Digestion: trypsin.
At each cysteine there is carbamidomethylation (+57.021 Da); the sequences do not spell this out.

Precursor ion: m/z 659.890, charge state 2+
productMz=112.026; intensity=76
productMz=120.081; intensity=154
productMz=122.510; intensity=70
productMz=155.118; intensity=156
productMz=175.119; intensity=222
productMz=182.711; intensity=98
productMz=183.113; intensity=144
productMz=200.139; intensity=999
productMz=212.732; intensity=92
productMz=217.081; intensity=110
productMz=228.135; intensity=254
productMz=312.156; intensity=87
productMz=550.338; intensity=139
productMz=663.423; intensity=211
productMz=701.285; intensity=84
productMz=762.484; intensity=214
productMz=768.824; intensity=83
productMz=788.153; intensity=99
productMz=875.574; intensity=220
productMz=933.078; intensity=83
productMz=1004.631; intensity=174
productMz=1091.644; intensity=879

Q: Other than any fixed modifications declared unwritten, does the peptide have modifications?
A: The answer is no.

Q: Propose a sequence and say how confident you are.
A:
#1 NISELVIYLVR 99%

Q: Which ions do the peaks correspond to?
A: 175.119 is y1; 550.338 is y4; 663.423 is y5; 762.484 is y6; 875.574 is y7; 1004.631 is y8; 1091.644 is y9; 228.135 is b2; 200.139 is a2; 217.081 is internal SE

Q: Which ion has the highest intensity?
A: At m/z 200.139: a2, corresponding to the first 2 residues (NI), charge 1+, minus CO.

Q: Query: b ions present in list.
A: b2.

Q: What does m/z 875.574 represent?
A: m/z 875.574 is identified as y7, representing the last 7 residues (LVIYLVR), charge 1+.

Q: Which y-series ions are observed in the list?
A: y1, y4, y5, y6, y7, y8 and y9.